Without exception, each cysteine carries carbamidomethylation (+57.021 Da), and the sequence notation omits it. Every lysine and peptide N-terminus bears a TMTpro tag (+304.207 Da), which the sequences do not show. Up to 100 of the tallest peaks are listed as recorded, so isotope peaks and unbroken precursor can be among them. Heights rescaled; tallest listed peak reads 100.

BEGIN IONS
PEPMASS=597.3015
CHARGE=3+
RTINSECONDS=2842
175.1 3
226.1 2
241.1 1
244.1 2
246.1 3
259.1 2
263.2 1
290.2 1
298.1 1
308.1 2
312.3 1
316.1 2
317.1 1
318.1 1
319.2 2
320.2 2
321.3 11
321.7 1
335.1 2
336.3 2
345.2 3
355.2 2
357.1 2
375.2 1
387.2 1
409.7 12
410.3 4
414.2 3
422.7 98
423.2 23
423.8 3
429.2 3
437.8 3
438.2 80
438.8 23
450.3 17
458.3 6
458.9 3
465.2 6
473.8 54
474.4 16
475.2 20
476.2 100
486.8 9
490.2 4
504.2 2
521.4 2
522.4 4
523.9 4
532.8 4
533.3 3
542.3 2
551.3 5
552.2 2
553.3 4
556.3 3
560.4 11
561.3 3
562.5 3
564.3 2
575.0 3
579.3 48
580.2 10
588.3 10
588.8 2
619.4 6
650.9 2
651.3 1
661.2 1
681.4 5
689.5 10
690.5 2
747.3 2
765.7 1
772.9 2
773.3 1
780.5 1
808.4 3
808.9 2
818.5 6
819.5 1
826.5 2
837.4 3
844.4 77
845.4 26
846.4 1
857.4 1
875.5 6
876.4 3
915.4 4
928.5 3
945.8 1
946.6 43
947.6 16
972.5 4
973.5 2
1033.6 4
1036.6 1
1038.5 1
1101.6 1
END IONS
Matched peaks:
m/z 175.1: y1 +R
m/z 246.1: y2 +A
m/z 490.2: y4 +DE
m/z 619.4: y5 +E
m/z 747.3: y6 +Q
m/z 844.4: y7 +P
m/z 422.7: y7(2+)
m/z 915.4: y8 +A
m/z 458.3: y8(2+)
m/z 972.5: y9 +G
m/z 486.8: y9(2+)
m/z 551.3: y10(2+) +E
m/z 560.4: b3 +VGV
m/z 689.5: b4 +E
m/z 818.5: b5 +E
m/z 409.7: b5(2+)
m/z 875.5: b6 +G
m/z 438.2: b6(2+)
m/z 946.6: b7 +A
m/z 473.8: b7(2+)
m/z 522.4: b8(2+) +P
m/z 808.4: b13(2+)
m/z 928.5: b7-H2O
m/z 561.3: b3 isotope
m/z 690.5: b4 isotope
m/z 819.5: b5 isotope
m/z 845.4: y7 isotope
m/z 876.4: b6 isotope
m/z 947.6: b7 isotope
m/z 973.5: y9 isotope
Proposed sequence: VGVEEGAPQEDEAR (prob. 99%)
PTMs: only the fixed ones; Formula: C68[13C]7H121N19[15N]2O29; Monoisotopic mass: 1788.8815 Da; Precursor mass error: +0.7 ppm; Share of listed intensity explained: 55%; Protein: Transcriptional regulator, TetR family (KY5_3852, A0A291QAP1); Species: Streptomyces formicae

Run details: The material is from Streptomyces formicae. Recorded for this sample: material: whole-cell biomass; medium: SFM agar; time: 5 days growth. Enzyme used for proteolysis: trypsin. The spectra come from Orbitrap Eclipse, and fragmentation was by CID. Fragments were measured at unit resolution, so match them within 0.5 m/z.